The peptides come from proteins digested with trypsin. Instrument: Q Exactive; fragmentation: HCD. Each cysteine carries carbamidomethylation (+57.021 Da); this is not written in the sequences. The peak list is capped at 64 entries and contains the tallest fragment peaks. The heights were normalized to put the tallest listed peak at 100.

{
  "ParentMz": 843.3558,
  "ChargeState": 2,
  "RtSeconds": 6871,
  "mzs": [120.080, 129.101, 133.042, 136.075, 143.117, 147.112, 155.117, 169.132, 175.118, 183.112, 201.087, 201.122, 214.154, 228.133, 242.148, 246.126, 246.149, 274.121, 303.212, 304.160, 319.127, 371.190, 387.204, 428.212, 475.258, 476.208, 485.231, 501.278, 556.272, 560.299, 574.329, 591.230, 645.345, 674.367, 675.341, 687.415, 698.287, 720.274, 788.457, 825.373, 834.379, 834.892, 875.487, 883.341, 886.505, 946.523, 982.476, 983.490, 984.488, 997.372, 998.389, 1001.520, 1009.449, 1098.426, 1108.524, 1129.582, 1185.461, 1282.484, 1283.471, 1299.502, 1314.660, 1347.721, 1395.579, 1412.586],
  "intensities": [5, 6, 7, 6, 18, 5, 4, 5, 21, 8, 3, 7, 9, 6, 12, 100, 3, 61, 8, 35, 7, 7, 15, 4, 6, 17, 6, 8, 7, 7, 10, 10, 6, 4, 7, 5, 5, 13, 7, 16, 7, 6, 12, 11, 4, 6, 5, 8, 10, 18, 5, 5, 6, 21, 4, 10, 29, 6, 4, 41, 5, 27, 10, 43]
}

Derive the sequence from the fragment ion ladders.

The precursor at m/z 843.3558, charge 2+, has a neutral mass of 1684.697 Da.

y series read C-terminus first; origin at water plus a proton (19.018):
y1 175.118: +156.100 = R
y2 304.160: +129.042 = E
y4 476.208: +172.048 = a gap that fits D + G (order open)
y5 591.230: +115.022 = D
y6 720.274: +129.044 = E
y7 883.341: +163.067 = Y
y8 997.372: +114.031 = N
y9 1098.426: +101.054 = T
y10 1185.461: +87.035 = S
y11 1299.502: +114.041 = N
y12 1412.586: +113.084 = L/I
Last y ion to whole peptide (MH+): 273.12 = a gap that fits C(+57.02) + L/I, or S + W (order open)

b series, reading in from the N-terminus, initial value a proton (1.007):
b2 274.121: +273.114 = a gap that fits C(+57.02) + L/I, or S + W (order open)
b3 387.204: +113.083 = L/I

What the steps support is [gap 273.114]LNSTNYED[gap 172.048]ER; they leave the rest open. Mass does not tell L from I, so L stands for either.

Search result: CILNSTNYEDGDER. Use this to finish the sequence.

C(+57.02)I accounts for the 273.114 gap (calc. 273.115).
GD accounts for the 172.048 gap (calc. 172.048).
The peptide's calculated mass is 1684.700 Da.

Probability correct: 99%
Fragment ions:
175.12: y1
304.16: y2
476.21: y4
591.23: y5
720.27: y6
883.34: y7
997.37: y8
1098.43: y9
1185.46: y10
1299.50: y11
1412.59: y12
274.12: b2
387.20: b3
1282.48: y11-NH3
698.29: y12-NH3++
133.04: a1
246.13: a2
228.13: int. LN
136.08: Y immonium